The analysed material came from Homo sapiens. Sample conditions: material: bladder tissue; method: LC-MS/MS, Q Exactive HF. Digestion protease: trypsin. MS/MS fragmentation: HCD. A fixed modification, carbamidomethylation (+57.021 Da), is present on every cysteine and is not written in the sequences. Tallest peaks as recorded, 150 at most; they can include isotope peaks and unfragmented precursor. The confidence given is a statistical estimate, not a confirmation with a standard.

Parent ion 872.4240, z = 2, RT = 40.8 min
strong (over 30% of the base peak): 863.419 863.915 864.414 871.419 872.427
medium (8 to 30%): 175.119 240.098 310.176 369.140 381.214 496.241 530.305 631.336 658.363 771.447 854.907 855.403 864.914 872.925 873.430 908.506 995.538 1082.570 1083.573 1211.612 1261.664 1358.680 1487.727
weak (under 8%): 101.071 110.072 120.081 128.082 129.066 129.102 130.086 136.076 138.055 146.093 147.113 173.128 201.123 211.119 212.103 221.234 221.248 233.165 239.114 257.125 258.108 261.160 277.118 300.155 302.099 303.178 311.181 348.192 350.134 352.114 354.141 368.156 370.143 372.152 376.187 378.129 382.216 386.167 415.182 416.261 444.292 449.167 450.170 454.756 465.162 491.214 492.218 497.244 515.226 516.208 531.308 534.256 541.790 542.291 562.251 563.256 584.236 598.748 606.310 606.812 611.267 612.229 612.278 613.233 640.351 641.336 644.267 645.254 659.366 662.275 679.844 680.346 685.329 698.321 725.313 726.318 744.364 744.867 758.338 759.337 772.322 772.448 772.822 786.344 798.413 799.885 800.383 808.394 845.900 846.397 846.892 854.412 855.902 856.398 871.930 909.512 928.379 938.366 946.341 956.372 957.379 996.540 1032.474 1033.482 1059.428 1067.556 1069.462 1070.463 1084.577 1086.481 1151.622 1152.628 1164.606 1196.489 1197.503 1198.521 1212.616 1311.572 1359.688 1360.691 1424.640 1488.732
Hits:
1. QQEFESSHLQNLQR [99%]
Elemental formula: C73H114N24O26
Calculated monoisotopic mass: 1742.8336 Da
Precursor mass error: -0.1 ppm
Intensity explained: 64%
From protein: RBBP8 N-terminal-like protein (RBBP8NL, Q8NC74)
Neutral mass: 1742.833 Da
Order not fixed by the main ion series: none
Peaks accounted for: 101.071 a1, 110.072 imm H, 120.081 imm F, 175.119 y1, 239.114 b2-H2O, 240.098 b2-NH3, 257.125 b2, 258.108 QE internal, 277.118 EF internal, 303.178 y2, 368.156 b3-H2O, 369.140 b3-NH3, 370.143 b3-NH3 isotope, 386.167 b3, 416.261 y3, 454.756 y7 2+, 515.226 b4-H2O, 516.208 b4-NH3, 530.305 y4, 531.308 y4 isotope, 541.790 y9 2+, 542.291 y9 2+ isotope, 606.310 y10 2+, 606.812 y10 2+ isotope, 641.336 y5-NH3, 644.267 b5-H2O, 645.254 b5-NH3, 658.363 y5, 659.366 y5 isotope, 662.275 b5, 679.844 y11 2+, 680.346 y11 2+ isotope, 744.364 y12 2+, 744.867 y12 2+ isotope, 771.447 y6, 772.448 y6 isotope, 799.885 y13-NH3 2+, 800.383 y13-NH3 2+ isotope, 808.394 y13 2+, 863.419 prec-H2O 2+, 863.915 prec-NH3 2+, 864.414 prec-NH3 2+ isotope, 864.914 prec-NH3 2+ 2nd isotope, 872.427 prec 2+, 872.925 prec 2+ isotope, 873.430 prec 2+ 2nd isotope, 908.506 y7, 909.512 y7 isotope, 956.372 b8-NH3, 957.379 b8-NH3 isotope, 995.538 y8, 996.540 y8 isotope, 1069.462 b9-NH3, 1070.463 b9-NH3 isotope, 1082.570 y9, 1083.573 y9 isotope, 1084.577 y9 2nd isotope, 1086.481 b9, 1211.612 y10, 1212.616 y10 isotope, 1358.680 y11, 1359.688 y11 isotope, 1360.691 y11 2nd isotope, 1424.640 b12-NH3, 1487.727 y12, 1488.732 y12 isotope